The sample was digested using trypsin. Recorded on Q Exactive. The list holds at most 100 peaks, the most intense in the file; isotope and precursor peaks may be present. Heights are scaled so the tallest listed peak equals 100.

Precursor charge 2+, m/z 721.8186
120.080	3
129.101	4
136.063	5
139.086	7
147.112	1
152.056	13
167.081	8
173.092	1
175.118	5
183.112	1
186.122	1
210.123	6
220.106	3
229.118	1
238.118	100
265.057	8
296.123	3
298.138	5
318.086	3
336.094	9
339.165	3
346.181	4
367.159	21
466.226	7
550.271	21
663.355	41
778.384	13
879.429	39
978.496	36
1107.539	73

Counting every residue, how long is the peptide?
It has 13 residues.

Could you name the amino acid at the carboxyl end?
The residue is arginine (R).

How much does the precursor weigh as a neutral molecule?
From (m/z − 1.00728) × 2 we get 1441.623 Da.

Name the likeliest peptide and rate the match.
S[Phospho]PAEVTDIGFGNR
Confidence: firm

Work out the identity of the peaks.
120.080 F immonium
167.081 b2-H3PO4
175.118 y1
229.118 EV internal
238.118 b3-H3PO4
265.057 b2
298.138 PAE internal
318.086 b3-H2O
336.094 b3
346.181 y3
367.159 b4-H3PO4
466.226 b5-H3PO4
550.271 y5
663.355 y6
778.384 y7
879.429 y8
978.496 y9
1107.539 y10

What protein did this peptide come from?
Tyrosine-protein phosphatase non-receptor type 12 (Ptpn12, P35831), residues 748 to 760.

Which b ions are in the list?
b2 and b3.

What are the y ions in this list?
y1, y3, y5, y6, y7, y8, y9 and y10.